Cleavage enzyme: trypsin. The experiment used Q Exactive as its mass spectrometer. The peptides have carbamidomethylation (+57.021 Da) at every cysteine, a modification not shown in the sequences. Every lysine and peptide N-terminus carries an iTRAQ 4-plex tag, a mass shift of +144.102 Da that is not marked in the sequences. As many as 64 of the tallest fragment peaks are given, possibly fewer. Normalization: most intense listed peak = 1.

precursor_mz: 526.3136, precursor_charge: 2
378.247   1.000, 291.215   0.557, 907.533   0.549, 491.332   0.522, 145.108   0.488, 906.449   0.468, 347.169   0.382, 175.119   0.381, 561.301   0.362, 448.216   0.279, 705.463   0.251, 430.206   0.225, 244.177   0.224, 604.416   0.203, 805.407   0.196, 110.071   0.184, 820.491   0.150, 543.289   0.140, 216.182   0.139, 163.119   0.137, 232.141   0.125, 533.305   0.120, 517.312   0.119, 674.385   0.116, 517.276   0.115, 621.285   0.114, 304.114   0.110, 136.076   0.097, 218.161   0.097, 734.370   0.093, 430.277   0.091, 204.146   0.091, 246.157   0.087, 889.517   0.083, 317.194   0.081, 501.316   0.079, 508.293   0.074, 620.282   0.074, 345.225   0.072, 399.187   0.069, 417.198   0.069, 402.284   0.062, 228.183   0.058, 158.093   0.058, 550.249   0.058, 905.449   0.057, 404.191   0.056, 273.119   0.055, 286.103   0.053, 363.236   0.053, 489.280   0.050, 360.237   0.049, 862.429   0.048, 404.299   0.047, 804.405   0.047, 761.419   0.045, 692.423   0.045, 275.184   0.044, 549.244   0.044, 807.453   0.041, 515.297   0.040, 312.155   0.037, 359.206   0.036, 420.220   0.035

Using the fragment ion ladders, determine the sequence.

The 2+ precursor at m/z 526.3136 corresponds to a neutral mass of 1050.613 Da.

The y-ion series, read from the C-terminus, with a start of 19.018 (water plus a proton):
y1 291.215: +272.197 = K(+144.10)
y2 378.247: +87.032 = S
y3 491.332: +113.085 = L/I
y4 604.416: +113.084 = L/I
y5 705.463: +101.047 = T
y6 820.491: +115.028 = D
Last y ion to whole peptide (MH+): 231.13 = S with the terminal +144.10

Reading the b ions from the N-terminus, with a proton (1.007) as the start:
b1 232.141: +231.134 = S with the terminal +144.10
b2 347.169: +115.028 = D
b3 448.216: +101.047 = T
b4 561.301: +113.085 = L/I
b5 674.385: +113.084 = L/I
b6 761.419: +87.034 = S
MH+ - H2O - last b ion: 272.19 = K(+144.10)

The peptide SDTLISK is the match, with a theoretical mass of 1050.616 Da. Note that the steps do not separate L from I.

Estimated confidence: secure, 99%
Marked peaks: 145.108 [tag ion] | 204.146 [a1] | 232.141 [b1] | 291.215 [y1] | 347.169 [b2] | 360.237 [y2-H2O] | 378.247 [y2] | 420.220 [a3] | 430.206 [b3-H2O] | 448.216 [b3] | 491.332 [y3] | 517.312 [precursor-H2O++] | 533.305 [a4] | 543.289 [b4-H2O] | 561.301 [b4] | 604.416 [y4] | 674.385 [b5] | 705.463 [y5] | 761.419 [b6] | 820.491 [y6]